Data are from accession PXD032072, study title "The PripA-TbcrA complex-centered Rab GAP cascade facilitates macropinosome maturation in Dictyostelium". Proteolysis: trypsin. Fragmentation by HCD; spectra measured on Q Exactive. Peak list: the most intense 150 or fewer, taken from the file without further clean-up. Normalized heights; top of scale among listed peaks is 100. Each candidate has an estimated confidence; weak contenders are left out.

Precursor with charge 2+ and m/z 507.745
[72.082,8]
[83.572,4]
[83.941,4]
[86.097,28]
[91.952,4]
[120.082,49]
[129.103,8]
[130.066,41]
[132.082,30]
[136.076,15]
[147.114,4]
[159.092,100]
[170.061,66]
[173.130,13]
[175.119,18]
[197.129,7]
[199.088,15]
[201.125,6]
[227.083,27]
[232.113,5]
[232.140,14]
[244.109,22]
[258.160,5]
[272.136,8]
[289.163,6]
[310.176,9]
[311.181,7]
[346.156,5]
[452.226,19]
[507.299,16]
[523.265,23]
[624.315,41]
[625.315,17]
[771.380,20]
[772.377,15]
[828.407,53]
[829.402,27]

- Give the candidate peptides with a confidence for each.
  WGFTAYNR
Match probability: 99%

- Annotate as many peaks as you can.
    175.119 y1
  289.163 y2
  452.226 y3
  523.265 y4
  624.315 y5
  771.380 y6
  828.407 y7
  244.109 b2
  272.136 y2-NH3
  120.082 imm(F)
  136.076 imm(Y)
  159.092 imm(W)
  625.315 y5+i
  772.377 y6+i